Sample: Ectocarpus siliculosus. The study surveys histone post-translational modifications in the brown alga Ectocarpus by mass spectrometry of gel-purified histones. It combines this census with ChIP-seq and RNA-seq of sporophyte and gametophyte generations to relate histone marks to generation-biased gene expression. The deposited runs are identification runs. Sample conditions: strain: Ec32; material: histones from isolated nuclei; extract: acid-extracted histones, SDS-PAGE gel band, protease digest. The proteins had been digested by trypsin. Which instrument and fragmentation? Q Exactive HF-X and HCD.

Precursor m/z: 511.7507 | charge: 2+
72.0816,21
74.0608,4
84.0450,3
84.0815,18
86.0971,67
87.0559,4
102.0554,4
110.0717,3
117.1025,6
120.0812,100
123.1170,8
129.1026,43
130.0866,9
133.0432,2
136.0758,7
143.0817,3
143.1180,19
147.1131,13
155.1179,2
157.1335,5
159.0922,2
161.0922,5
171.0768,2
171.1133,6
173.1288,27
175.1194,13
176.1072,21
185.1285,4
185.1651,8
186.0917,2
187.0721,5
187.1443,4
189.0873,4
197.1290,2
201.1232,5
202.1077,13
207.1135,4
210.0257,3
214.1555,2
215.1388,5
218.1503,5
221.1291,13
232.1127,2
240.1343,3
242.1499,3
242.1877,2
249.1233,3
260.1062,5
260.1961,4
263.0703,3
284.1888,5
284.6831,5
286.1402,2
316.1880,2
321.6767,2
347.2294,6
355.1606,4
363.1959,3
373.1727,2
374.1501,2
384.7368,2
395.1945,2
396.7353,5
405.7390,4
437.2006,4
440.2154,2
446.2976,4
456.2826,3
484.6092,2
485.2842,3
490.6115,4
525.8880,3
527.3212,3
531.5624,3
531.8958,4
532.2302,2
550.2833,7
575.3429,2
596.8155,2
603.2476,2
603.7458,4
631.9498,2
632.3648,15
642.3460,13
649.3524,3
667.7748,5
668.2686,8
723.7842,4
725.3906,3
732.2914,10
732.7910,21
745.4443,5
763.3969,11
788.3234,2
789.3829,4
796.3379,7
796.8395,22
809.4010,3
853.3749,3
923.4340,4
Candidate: VC(+57.02)NVLMMR, probability 99%
Modifications: carbamidomethylation on C2 | Precursor error: -0.3 ppm | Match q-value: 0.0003 | Taxon: Ectocarpus siliculosus | Stretches of unproven order: none
Identified fragments: imm L/I at 86.0971 | imm V at 72.0816 | y1+ at 175.1194 | y6+ at 763.3969 | y4+ at 550.2833 | b2+ at 260.1062 | y7+ at 923.4340 | y3+ at 437.2006 | imm N at 87.0559 | y5+ at 649.3524 | a2+ at 232.1127 | b3+ at 374.1501 | imm C(cam) at 133.0432